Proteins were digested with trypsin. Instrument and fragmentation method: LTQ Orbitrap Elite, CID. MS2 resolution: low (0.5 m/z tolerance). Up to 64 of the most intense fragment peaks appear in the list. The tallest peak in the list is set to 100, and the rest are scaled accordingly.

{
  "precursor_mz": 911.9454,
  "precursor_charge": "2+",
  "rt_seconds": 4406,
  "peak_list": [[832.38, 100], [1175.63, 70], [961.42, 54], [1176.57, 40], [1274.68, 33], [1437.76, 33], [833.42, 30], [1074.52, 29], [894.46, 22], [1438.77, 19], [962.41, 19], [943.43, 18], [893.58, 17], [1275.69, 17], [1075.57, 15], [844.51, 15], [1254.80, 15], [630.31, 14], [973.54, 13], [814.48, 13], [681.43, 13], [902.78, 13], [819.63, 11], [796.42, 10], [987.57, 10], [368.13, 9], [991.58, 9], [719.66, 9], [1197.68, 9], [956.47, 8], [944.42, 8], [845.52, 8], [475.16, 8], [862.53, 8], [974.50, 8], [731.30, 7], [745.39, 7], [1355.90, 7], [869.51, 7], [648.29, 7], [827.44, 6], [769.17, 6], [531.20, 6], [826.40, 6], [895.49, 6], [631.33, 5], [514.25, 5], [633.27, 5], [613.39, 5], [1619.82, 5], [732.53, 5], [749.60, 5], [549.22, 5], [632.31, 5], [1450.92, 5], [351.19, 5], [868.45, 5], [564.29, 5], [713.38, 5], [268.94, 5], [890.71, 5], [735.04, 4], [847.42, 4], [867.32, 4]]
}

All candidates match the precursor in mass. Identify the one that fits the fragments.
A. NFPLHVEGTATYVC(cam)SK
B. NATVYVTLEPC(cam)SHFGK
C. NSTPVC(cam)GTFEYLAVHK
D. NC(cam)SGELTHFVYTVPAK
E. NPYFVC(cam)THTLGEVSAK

The answer is NATVYVTLEPC(cam)SHFGK, option B. Matched b and y ions stand at 2 for A, 17 for B, 0 for C, 3 for D and 0 for E.

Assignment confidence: very high
Assignments:
351.19,y3
368.13,b4-H2O
531.20,b5-H2O
549.22,b5
630.31,b6-H2O
648.29,b6
719.66,y12(2+)
731.30,b7-H2O
749.60,b7
814.48,y7-H2O
819.63,y14(2+)
832.38,y7
833.42,y7+i
844.51,b8-H2O
862.53,b8
902.78,precursor-H2O(2+)
943.43,y8-H2O
961.42,y8
962.41,y8+i
973.54,b9-H2O
991.58,b9
1074.52,y9
1075.57,y9+i
1175.63,y10
1176.57,y10+i
1274.68,y11
1275.69,y11+i
1437.76,y12
1438.77,y12+i